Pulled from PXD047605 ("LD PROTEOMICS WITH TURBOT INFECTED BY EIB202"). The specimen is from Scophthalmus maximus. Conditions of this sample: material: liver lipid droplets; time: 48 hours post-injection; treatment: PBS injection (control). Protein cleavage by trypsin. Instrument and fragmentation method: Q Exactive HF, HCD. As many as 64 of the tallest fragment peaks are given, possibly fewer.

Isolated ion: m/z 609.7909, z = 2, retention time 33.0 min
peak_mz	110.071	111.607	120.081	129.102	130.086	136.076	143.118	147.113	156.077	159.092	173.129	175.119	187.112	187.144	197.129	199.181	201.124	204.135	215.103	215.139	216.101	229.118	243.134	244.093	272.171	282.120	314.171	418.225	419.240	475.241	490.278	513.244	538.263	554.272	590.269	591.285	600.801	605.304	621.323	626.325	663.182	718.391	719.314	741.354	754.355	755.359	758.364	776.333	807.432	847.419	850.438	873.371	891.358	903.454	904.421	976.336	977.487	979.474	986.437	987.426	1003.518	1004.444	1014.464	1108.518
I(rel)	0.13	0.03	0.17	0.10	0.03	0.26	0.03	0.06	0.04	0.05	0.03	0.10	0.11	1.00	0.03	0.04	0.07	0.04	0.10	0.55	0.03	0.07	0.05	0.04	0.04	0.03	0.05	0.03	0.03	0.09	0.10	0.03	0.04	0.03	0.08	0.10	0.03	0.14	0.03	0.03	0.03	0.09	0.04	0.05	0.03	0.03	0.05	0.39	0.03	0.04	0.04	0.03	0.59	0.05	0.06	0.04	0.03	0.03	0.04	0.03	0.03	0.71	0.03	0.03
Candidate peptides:
  TLLDGEDNWR, almost certain
Chemical formula: C52H79N15O19
Calculated monoisotopic mass: 1217.5677 Da
Intensity explained: 58%
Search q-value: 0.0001
Precursor neutral mass: 1217.567 Da
Fragment ions: 187.144: a2, 1004.444: y8, 891.358: y7, 215.139: b2, 776.333: y6, 175.119: y1, 475.241: y3, 590.269: y4, 201.124: LD-28 internal, 229.118: LD internal, 159.092: immonium W, 719.314: y5, 986.437: y8-18, 197.129: b2-18, 987.426: y8-17